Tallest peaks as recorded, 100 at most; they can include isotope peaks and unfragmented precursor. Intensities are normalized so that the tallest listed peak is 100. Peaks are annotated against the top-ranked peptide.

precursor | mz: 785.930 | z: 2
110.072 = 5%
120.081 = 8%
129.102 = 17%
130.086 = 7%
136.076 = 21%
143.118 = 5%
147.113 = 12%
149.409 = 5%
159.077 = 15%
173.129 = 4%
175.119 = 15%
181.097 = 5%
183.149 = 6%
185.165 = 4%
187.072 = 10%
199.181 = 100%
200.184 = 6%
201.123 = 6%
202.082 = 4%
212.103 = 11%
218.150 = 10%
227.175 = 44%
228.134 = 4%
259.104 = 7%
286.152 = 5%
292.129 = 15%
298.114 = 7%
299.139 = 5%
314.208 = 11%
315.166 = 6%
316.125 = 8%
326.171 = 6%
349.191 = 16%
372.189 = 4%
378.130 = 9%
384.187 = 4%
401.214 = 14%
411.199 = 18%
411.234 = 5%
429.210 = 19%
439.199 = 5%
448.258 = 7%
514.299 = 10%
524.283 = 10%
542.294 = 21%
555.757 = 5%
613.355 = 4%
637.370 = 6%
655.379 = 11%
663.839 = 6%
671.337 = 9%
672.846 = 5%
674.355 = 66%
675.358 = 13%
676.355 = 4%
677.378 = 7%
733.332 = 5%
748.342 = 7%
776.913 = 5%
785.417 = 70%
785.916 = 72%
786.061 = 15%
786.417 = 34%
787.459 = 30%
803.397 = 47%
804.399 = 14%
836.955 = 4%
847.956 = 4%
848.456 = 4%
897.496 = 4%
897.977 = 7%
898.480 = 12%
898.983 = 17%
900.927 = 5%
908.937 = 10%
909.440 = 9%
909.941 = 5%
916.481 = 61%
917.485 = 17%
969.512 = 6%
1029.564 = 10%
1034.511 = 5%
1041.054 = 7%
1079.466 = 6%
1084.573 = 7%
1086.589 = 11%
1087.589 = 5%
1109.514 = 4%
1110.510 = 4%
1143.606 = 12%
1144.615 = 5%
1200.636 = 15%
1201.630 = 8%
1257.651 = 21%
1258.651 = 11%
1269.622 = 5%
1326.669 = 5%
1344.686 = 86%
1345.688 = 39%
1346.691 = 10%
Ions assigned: 147.113 [y1], 218.150 [y2], 349.191 [y3], 448.258 [y4], 674.355 [y6], 803.397 [y7], 916.481 [y8], 1029.564 [y9], 1086.589 [y10], 1143.606 [y11], 1200.636 [y12], 1257.651 [y13], 1344.686 [y14], 672.846 [y14 2+], 227.175 [b2], 314.208 [b3], 542.294 [b7], 655.379 [b8], 129.102 [y1-H2O], 130.086 [y1-NH3], 201.123 [y2-NH3], 898.480 [y8-H2O], 1326.669 [y14-H2O], 663.839 [y14-H2O 2+], 524.283 [b7-H2O], 637.370 [b8-H2O], 199.181 [a2], 514.299 [a7], 202.082 [int SGG], 228.134 [int GGL], 259.104 [int SGGG], 315.166 [int ISGG], 326.171 [int PEV], 200.184 [a2 iso1], 675.358 [y6 iso1], 804.399 [y7 iso1], 917.485 [y8 iso1], 1087.589 [y10 iso1], 1144.615 [y11 iso1], 1201.630 [y12 iso1], 1258.651 [y13 iso1], 1345.688 [y14 iso1], 1346.691 [y14 iso2]
Proposed peptide: IISGGGGLIEPEVMAK, confident
PTMs: none | Cleavages seen: 13 of 15 | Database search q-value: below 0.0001 | Protein match: 3-dehydrosphinganine reductase (Kdsr, Q9VBU5) | Position in protein: 240-255 | Taxon: Drosophila melanogaster | Measured neutral mass: 1569.845 Da | Residues whose order the peaks leave open: P11-E12

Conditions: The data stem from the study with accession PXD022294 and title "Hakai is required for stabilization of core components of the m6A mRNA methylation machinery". Organism: Drosophila melanogaster. Conditions of this sample: strain: S2R+; material: cells; genotype: control knockdown (lacZ dsRNA). Proteins were digested with trypsin. Fragment spectra were generated by HCD and measured on Q Exactive Plus.